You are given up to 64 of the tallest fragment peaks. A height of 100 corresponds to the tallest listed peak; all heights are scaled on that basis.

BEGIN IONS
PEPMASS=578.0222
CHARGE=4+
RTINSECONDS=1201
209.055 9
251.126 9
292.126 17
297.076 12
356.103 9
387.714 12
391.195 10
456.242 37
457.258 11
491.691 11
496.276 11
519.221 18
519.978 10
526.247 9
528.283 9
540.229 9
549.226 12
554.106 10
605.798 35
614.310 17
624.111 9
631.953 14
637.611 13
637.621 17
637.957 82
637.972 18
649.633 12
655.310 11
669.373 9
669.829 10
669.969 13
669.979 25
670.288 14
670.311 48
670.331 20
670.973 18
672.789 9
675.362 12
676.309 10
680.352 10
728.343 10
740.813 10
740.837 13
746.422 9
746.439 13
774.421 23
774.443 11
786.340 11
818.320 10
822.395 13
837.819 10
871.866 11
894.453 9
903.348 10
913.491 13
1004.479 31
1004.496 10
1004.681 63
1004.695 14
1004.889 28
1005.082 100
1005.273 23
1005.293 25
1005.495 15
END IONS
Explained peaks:
ion	m/z
b7++	387.714
b8++	456.242
b4	457.258
b5	528.283
b11++	605.798
b17+++	637.621
b12++	669.829
b18+++	669.979
b18+++ isotope	670.311
y5	670.331
b6	675.362
b7	774.421
b8-NH3	894.453
b18++	1004.479
Top candidate: RTAQAFVHPSDQDEGRDPPW (confidence 0.99)
PTMs: none
Calculated mass: 2308.0621 Da
Explained intensity: 26%
Cleavages seen: 10 of 19
Protein: tRNA (guanine(6)-N(2))-methyltransferase THUMP3 (Thumpd3, P97770)
Neutral mass: 2308.060 Da

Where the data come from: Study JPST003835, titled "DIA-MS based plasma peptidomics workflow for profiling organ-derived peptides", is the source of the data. The sample was prepared from Mus musculus. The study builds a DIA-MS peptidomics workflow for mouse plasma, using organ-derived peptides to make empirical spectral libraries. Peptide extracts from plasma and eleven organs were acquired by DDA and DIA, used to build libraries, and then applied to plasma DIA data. Experimental condition: material: kidney; extract: endogenous peptide extract. The samples were not digested with a protease. Instrument = timsTOF HT.